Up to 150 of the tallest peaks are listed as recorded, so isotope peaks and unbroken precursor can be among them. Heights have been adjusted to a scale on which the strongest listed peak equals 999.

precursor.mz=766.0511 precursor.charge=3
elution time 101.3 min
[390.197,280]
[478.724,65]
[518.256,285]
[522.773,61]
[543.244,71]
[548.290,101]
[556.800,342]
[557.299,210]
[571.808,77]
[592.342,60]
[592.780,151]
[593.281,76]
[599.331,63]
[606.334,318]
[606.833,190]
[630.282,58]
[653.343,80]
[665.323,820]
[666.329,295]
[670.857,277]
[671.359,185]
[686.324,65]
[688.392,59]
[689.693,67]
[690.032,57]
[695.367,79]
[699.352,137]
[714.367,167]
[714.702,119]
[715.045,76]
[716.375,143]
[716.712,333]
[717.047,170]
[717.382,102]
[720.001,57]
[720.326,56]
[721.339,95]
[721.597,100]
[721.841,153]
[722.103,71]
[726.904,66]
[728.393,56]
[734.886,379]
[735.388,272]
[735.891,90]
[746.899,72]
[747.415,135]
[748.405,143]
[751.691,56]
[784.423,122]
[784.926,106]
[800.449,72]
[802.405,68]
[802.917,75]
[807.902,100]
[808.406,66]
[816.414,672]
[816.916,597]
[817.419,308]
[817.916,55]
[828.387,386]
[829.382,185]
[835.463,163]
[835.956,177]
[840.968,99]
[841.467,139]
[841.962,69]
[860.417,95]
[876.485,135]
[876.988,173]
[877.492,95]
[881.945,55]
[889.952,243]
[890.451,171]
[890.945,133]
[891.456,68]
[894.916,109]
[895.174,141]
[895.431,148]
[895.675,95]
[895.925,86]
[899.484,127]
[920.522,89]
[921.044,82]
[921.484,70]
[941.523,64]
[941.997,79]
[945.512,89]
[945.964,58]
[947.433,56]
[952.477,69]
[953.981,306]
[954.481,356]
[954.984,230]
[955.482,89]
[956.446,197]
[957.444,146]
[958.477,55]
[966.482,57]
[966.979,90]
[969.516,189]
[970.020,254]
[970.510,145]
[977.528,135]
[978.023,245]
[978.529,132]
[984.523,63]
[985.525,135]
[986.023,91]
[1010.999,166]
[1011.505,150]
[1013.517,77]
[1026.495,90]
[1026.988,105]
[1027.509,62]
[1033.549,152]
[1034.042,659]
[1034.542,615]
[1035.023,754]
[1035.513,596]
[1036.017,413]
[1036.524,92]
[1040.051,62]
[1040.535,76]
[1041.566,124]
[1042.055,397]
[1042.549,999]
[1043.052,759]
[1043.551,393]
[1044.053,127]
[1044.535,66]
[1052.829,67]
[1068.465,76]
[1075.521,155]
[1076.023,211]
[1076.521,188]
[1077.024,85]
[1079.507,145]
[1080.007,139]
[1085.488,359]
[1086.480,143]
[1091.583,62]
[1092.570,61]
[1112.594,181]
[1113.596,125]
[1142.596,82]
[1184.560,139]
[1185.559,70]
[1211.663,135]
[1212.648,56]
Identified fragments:
390.197	y(3)
478.724	y(7)++
518.256	y(4)
543.244	y(8)++
548.290	b(10)-NH3++
556.800	b(10)++
557.299	b(10)++ 13C
592.780	y(9)++
593.281	y(9)++ 13C
606.334	b(11)++
606.833	b(11)++ 13C
665.323	y(5)
666.329	y(5) 13C
670.857	b(12)++
671.359	b(12)++ 13C
734.886	b(13)++
735.388	b(13)++ 13C
735.891	b(13)++ 13C2
807.902	b(14)-NH3++
808.406	b(14)-NH3++ 13C
816.414	b(14)++
816.916	b(14)++ 13C
817.419	b(14)++ 13C2
817.916	b(14)++ 13C3
828.387	y(6)
889.952	b(15)++
890.451	b(15)++ 13C
890.945	b(15)++ 13C2
899.484	b(8)
953.981	b(16)++
954.481	b(16)++ 13C
954.984	b(16)++ 13C2
955.482	b(16)++ 13C3
956.446	y(7)
957.444	y(7) 13C
985.525	a(9)
1010.999	b(17)++
1011.505	b(17)++ 13C
1013.517	b(9)
1026.495	y(17)-NH3++
1026.988	y(17)-NH3++ 13C
1035.023	y(17)++
1068.465	y(8)-NH3
1075.521	b(18)++
1076.023	b(18)++ 13C
1076.521	b(18)++ 13C2
1077.024	b(18)++ 13C3
1085.488	y(8)
1112.594	b(10)
1113.596	b(10) 13C
1184.560	y(9)
1185.559	y(9) 13C
1211.663	b(11)
ID: NIDLDKLSNVVEQYFQNEK, near certain, 99%
Formula: C101H158N26O35 | Calculated monoisotopic mass: 2295.1383 Da | Error: -3.0 ppm | Backbone bonds with an ion: 12 of 18 | Neutral mass: 2295.131 Da

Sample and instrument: Digestion: trypsin. Instrument: LTQ Orbitrap Velos, CID.